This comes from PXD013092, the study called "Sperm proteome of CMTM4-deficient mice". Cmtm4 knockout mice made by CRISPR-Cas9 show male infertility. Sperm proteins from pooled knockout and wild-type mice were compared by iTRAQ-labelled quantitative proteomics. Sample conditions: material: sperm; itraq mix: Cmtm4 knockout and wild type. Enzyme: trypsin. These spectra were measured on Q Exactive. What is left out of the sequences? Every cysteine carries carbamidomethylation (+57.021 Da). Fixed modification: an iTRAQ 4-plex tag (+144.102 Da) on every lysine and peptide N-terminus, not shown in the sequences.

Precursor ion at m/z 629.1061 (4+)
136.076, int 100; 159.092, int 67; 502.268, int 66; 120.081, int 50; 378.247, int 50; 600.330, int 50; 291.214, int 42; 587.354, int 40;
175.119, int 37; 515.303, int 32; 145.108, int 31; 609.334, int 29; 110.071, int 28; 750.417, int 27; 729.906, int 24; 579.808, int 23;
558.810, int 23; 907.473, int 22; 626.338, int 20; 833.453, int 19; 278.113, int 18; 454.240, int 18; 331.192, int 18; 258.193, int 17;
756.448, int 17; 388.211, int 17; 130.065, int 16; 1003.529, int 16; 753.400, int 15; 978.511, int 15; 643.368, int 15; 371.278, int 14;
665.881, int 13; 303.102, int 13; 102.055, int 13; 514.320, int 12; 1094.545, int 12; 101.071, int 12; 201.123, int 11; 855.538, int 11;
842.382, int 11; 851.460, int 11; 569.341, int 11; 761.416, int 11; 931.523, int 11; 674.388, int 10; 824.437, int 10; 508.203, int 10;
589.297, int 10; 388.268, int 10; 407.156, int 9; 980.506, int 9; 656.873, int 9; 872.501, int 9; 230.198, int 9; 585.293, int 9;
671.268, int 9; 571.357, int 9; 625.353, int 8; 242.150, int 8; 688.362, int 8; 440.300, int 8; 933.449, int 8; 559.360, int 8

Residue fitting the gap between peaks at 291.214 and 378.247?
The residue mass of serine (S) is 87.032, which matches the gap of 87.033.

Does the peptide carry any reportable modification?
None.

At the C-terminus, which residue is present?
K, lysine.

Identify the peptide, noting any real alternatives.
  EKDNIDITLQWLIQHSK (secure, 99%)

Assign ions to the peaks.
{"y1": 291.214, "y2": 378.247, "y3": 515.303, "y4": 643.368, "y5": 756.448, "b3++": 331.192, "b4++": 388.211, "b6": 1003.529, "b6++": 502.268, "b7++": 558.810, "b8++": 609.334, "b9++": 665.881, "b10++": 729.906, "y4-H2O": 625.353, "y4-NH3": 626.338, "b8-H2O++": 600.330, "b9-H2O++": 656.873, "internal LQ": 242.150, "imm(Q)": 101.071, "imm(E)": 102.055, "imm(H)": 110.071, "imm(W)": 159.092, "cleaved tag": 145.108}

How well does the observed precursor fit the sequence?
Using the theoretical m/z of 629.1076, one obtains an error of -2.5 ppm.

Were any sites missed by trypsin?
Cleavage did not occur after K2; the total is 1.